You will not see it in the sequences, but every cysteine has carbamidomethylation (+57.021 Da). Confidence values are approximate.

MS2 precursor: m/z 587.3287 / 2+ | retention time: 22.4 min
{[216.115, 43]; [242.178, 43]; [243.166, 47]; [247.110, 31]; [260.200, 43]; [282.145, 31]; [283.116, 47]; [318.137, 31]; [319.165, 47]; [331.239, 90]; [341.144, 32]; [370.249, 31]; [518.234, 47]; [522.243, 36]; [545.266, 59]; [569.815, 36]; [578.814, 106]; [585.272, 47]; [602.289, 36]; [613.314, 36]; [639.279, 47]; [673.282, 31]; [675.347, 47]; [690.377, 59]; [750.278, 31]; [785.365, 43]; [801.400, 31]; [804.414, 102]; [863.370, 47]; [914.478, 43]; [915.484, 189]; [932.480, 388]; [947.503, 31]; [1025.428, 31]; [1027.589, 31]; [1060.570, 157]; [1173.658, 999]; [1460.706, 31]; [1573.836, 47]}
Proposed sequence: LKQNTEEALK
Match probability: 0.99
Theoretical neutral mass: 1172.6401 Da
Matched intensity: 61%
Bonds covered: 6 of 9
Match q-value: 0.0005
Neutral mass: 1172.643 Da
Fragment matches:
y2 260.200
y3 331.239
b3 370.249
precursor-NH3++ 578.814
y6 690.377
y7 804.414
b8 914.478
y8 932.480
y9 1060.570
precursor 1173.658

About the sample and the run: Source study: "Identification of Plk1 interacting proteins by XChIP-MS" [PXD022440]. The sample was prepared from Xenopus laevis. Sample details: material: chromatin immunoprecipitate from sperm nuclei replicated in egg extract; extract: formaldehyde cross-linked chromatin immunoprecipitation, in-gel tryptic digest. Enzymatic digestion was performed using trypsin. The instrument was TripleTOF 4600.